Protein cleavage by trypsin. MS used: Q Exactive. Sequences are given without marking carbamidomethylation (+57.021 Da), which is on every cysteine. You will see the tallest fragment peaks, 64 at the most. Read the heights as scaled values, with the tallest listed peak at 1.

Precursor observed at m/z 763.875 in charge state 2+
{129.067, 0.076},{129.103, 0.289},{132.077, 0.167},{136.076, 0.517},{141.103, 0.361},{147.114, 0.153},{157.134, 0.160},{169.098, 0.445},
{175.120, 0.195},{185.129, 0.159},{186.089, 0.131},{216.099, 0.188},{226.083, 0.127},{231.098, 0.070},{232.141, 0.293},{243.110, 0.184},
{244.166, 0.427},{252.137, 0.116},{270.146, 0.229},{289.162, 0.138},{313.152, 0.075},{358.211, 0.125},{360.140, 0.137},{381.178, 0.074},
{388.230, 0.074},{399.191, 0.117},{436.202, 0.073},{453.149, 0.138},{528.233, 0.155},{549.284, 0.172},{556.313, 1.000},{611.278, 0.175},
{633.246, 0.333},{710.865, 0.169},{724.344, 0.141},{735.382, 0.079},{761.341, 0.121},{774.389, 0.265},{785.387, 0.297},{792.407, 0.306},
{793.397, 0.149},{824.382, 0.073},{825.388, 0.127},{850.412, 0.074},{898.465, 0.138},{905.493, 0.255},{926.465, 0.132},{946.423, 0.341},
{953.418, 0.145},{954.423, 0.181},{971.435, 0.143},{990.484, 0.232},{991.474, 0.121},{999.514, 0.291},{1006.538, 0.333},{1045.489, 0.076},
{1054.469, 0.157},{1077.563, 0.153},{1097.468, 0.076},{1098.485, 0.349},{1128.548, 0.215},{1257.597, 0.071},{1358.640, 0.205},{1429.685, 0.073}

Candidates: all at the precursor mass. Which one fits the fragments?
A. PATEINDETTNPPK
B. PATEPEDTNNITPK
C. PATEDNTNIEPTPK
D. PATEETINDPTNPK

D

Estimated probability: 99%
Labelled peaks: y1-H2O (129.103), a2 (141.103), y1 (147.114), b2 (169.098), int(TN) (216.099), int(TE) (231.098), y2 (244.166), b3-H2O (252.137), b3 (270.146), int(PTN) (313.152), y3 (358.211), int(TEE) (360.140), b4-H2O (381.178), b4 (399.191), b5 (528.233), y5 (556.313), b6-H2O (611.278), b7-H2O (724.344), y7 (785.387), y8 (898.465), b9-H2O (953.418), b9-NH3 (954.423), b9 (971.435), y9 (999.514), y10 (1128.548), y11 (1257.597), y12 (1358.640), y13 (1429.685)